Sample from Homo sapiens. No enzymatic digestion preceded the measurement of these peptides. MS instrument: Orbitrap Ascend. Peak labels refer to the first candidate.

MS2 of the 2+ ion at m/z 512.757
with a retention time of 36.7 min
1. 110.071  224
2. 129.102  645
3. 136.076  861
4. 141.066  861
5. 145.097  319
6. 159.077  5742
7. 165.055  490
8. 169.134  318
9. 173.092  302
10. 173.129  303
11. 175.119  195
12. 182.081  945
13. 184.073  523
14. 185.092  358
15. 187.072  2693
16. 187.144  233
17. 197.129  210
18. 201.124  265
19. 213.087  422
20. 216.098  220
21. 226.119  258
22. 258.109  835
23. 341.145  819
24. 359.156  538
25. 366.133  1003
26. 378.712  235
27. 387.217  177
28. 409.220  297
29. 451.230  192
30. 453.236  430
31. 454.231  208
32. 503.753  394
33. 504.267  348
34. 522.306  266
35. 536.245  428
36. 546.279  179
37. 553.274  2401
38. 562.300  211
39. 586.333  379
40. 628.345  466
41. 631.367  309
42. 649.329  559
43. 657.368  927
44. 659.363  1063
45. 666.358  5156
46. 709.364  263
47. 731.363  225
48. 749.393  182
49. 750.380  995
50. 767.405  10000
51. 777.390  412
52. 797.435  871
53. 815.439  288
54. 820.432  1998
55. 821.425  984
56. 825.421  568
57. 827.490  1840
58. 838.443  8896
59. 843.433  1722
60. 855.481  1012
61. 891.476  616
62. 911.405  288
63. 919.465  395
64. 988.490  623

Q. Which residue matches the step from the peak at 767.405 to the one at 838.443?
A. Spacing 71.038 -> alanine (A), residue mass 71.037.

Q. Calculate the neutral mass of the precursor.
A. Mass (neutral) 1023.499 Da, computed as (m/z − 1.00728) × 2.

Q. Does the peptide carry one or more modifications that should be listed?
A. No reportable modification.

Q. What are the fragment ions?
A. imm(Y) = 136.076 | AT-CO internal = 145.097 | a2 = 159.077 | AT internal = 173.092 | y1 = 182.081 | b2 = 187.072 | SQ internal = 216.098 | b3 = 258.109 | b4-H2O = 341.145 | b4 = 359.156 | b5-H2O = 454.231 | parent-H2O^2+ = 503.753 | y4-NH3 = 536.245 | y4 = 553.274 | b6 = 628.345 | y5-NH3 = 649.329 | y5 = 666.358 | y6-H2O = 749.393 | y6-NH3 = 750.380 | y6 = 767.405 | a8 = 815.439 | y7-H2O = 820.432 | b8-H2O = 825.421 | y7 = 838.443 | b8 = 843.433 | y8-H2O = 891.476

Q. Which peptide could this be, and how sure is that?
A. DAATIRSQY (prob. 0.99)

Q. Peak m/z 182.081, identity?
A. m/z 182.081 is assigned as y1, that is, the last residue (Y), charge 1+.

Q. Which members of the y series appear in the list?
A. y1, y4, y5, y6 and y7.

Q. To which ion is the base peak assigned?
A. m/z 767.405 is due to y6, that is, the last 6 residues (TIRSQY), charge 1+.

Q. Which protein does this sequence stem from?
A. Envoplakin (EVPL, Q92817), residues 203 to 211.